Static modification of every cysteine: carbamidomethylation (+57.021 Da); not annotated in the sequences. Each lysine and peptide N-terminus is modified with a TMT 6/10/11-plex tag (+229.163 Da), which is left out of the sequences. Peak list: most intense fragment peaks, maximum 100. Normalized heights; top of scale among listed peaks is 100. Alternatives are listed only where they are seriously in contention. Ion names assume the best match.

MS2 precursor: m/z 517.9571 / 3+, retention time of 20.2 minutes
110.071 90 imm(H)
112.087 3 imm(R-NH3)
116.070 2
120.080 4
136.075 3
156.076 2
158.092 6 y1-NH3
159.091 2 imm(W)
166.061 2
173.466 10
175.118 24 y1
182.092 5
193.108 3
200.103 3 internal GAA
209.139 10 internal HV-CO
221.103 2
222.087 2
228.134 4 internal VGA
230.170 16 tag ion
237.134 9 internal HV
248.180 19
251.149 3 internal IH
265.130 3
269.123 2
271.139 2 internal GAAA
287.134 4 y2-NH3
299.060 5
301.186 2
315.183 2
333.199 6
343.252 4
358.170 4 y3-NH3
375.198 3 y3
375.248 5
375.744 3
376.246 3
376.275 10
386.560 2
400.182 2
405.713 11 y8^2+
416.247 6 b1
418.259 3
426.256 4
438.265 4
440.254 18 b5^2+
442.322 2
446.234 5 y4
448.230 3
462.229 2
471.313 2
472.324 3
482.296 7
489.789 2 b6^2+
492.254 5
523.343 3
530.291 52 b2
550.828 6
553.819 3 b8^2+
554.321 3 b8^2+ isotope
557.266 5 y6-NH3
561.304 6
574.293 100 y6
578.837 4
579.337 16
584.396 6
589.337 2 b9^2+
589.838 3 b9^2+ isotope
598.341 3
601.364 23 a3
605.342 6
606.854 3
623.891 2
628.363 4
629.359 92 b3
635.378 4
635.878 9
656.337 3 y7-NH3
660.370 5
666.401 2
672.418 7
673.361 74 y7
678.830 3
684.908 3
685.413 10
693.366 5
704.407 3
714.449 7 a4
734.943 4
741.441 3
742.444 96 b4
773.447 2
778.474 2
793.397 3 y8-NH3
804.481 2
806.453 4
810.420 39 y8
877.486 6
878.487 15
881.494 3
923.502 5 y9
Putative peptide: WNVIHVGAAAER [very high]
Bond coverage: 9 of 11
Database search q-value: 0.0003
Precursor neutral mass: 1550.849 Da
Order taken from the database: G7-A8, A10-E11

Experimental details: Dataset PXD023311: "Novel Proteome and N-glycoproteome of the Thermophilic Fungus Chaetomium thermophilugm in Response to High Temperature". Species of origin: Thermochaetoides thermophila. Experimental condition: strain: CGMCC 3.17990; material: mycelium; medium: CCM medium; time: 3 days growth; temperature: 30, 50 and 55 °C mixed in one TMT set; fraction: 17. enzyme=trypsin. Fragment spectra were generated by HCD and measured on Q Exactive Plus.